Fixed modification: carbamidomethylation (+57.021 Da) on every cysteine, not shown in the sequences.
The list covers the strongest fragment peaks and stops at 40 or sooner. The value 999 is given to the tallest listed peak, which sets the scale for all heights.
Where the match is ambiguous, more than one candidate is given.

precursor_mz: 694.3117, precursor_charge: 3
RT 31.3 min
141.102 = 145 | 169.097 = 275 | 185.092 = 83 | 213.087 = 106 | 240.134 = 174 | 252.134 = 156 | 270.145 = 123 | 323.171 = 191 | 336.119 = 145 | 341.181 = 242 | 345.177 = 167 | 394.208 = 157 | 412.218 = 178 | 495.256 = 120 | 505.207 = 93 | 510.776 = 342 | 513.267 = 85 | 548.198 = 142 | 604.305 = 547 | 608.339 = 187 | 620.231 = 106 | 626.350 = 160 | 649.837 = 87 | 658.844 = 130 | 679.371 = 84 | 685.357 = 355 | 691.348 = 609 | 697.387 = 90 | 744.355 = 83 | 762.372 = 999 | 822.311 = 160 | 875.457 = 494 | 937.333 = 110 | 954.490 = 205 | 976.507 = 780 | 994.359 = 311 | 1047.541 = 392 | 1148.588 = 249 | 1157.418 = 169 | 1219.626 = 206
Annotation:
744.355 y7
954.490 y9
412.218 y4-H2O
Proposed sequence: KHDEDIDNCPLQEGPEGK, probability 0.60
Precursor neutral mass: 2079.913 Da
Likely also present: APATATLASPGSTSR (2+), giving b2 169.097, b3 240.134, b4 341.181, b6 513.267, y6 604.305, b7 626.350, b8 697.387, y8 762.372, y9 875.457, y10 976.507, y11 1047.541, y12 1148.588, y13 1219.626

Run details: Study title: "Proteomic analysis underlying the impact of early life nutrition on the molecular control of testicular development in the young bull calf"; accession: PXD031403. Sample: Bos taurus. Conditions of this sample: material: testes parenchyma. The digestion used trypsin. Instrument: Q Exactive; fragmentation: HCD.